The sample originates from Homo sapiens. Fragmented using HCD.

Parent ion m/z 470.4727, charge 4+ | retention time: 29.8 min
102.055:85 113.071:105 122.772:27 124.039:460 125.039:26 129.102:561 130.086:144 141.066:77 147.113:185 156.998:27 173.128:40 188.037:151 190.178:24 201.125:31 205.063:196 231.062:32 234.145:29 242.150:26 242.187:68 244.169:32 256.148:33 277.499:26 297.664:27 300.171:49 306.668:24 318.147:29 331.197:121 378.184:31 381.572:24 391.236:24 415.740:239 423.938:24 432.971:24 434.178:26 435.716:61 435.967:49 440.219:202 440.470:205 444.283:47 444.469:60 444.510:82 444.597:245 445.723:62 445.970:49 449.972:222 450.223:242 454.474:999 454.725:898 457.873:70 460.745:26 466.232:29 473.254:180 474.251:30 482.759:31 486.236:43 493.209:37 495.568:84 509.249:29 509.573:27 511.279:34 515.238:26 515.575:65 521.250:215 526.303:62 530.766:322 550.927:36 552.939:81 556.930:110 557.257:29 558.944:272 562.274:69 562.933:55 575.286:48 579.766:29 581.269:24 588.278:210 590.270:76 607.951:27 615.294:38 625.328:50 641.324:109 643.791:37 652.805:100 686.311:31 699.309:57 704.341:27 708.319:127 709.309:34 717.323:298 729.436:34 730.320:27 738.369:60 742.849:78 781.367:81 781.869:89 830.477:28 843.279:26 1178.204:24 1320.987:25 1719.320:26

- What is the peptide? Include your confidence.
  #1 GM(ox)LKEEDDDTERLPSK, probability 0.99

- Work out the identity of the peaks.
  147.113 y1; 234.145 y2; 331.197 y3; 444.283 y4; 729.436 y6; 830.477 y7; 415.740 y7++; 277.499 y7+++; 473.254 y8++; 530.766 y9++; 588.278 y10++; 652.805 y11++; 717.323 y12++; 781.367 y13++; 521.250 y13+++; 558.944 y14+++; 607.951 y15+++; 205.063 b2; 318.147 b3; 575.286 b5; 704.341 b6; 129.102 y1-H2O; 130.086 y1-NH3; 579.766 y10-NH3++; 643.791 y11-H2O++; 708.319 y12-H2O++; 141.066 b2-CH4SO; 686.311 b6-H2O; 709.309 b12-H2O++; 454.474 precursor-CH4SO++++; 102.055 immonium E; 454.725 precursor-CH4SO++++ isotope; 781.869 y13++ isotope

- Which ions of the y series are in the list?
  y1, y2, y3, y4, y6, y7, y8, y9, y10, y11, y12, y13, y14 and y15.

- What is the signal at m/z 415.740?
  You are looking at y7++ at m/z 415.740, which corresponds to the last 7 residues (TERLPSK), charge 2+.

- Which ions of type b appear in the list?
  b2, b3, b5 and b6.

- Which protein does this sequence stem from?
  Protein canopy homolog 4 (CNPY4, Q8N129), residues 22 to 37.